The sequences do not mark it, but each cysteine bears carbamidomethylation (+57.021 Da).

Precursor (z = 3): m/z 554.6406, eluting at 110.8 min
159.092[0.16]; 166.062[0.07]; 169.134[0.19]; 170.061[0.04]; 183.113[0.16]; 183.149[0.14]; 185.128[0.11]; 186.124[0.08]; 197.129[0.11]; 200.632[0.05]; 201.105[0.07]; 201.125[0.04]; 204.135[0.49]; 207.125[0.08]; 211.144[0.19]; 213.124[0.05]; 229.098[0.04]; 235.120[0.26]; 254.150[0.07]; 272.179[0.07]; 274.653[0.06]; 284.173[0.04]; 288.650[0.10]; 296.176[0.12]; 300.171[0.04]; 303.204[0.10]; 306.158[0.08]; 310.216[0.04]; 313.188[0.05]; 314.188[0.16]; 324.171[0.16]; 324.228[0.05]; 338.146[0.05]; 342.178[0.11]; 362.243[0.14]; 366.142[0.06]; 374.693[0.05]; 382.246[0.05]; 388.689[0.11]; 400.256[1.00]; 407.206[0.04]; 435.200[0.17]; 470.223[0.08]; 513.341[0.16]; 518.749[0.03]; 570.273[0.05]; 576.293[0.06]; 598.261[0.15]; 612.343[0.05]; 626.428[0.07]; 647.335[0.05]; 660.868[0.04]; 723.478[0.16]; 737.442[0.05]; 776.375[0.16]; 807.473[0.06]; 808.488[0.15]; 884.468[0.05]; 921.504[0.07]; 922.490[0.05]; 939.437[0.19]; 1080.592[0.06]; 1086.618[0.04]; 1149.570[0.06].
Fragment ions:
- 204.135: y2 +GK
- 303.204: y3 +V
- 400.256: y4 +P
- 200.632: y4 2+
- 513.341: y5 +I
- 626.428: y6 +L
- 723.478: y7 +P
- 362.243: y7 2+
- 1086.618: y10 +AEY
- 612.343: y11 2+ +H
- 660.868: y12 2+ +P
- 342.178: b2 +[+42.0106]-IW
- 576.293: b4 +PH
- 288.650: b4 2+
- 647.335: b5 +A
- 324.171: b5 2+
- 776.375: b6 +E
- 388.689: b6 2+
- 939.437: b7 +Y
- 470.223: b7 2+
- 518.749: b8 2+ +P
- 1149.570: b9 +L
- 186.124: y2-H2O
- 382.246: y4-H2O
- 314.188: a2
- 169.134: int. PV-CO
- 183.149: int. PL-CO
- 197.129: int. PV
- 207.125: int. PH-CO
- 211.144: int. PL
- 235.120: int. PH
- 254.150: int. PVG
- 306.158: int. PHA
- 310.216: int. IPV
- 324.228: int. PLI
- 338.146: int. HAE
- 435.200: int. PHAE
- 598.261: int. PHAEY
- 159.092: Imm-W
Match: [+42.0106]-IWPHAEYPLIPVGK
Chance of being right: 0.75
Other contenders: none of these (0.25)

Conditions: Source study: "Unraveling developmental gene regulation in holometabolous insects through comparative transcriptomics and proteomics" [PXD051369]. Species sampled: Bombyx mori. Sample details: material: whole animal; time: pupa, day 3 post-pupation; stage: pupa. Protease: trypsin. Acquired on Orbitrap Exploris 480 with HCD.